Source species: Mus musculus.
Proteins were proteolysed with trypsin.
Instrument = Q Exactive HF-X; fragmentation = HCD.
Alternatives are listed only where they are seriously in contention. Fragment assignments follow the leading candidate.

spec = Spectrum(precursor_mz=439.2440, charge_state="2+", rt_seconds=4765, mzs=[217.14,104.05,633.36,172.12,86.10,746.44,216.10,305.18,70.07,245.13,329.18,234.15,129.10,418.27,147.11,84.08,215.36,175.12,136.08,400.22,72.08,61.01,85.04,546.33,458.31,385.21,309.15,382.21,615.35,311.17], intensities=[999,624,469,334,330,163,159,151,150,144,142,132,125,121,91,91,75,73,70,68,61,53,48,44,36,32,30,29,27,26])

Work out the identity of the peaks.
147.11 is y1, 234.15 is y2, 305.18 is y3, 418.27 is y4, 546.33 is y5, 633.36 is y6, 746.44 is y7, 245.13 is b2, 129.10 is y1-18, 615.35 is y6-18, 217.14 is a2, 216.10 is internal SQ, 311.17 is internal LSQ-18, 329.18 is internal LSQ, 400.22 is internal SQIA, 84.08 is K-17 immonium, 86.10 is L/I immonium, 104.05 is M immonium

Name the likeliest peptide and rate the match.
MLSQIASK
Certainty: firm

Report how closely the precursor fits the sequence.
Error in ppm: -0.5 (calculated m/z 439.2442).

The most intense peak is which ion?
The peak at m/z 217.14 is the ion a2, which here means the first 2 residues (ML), charge 1+, minus CO.

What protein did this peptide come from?
Zinc finger protein 740 (Znf740, Q6NZQ6), residues 2 to 9 (not unique: other genes encoding it, 1).

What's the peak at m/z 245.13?
You are looking at b2 at m/z 245.13, which corresponds to the first 2 residues (ML), charge 1+.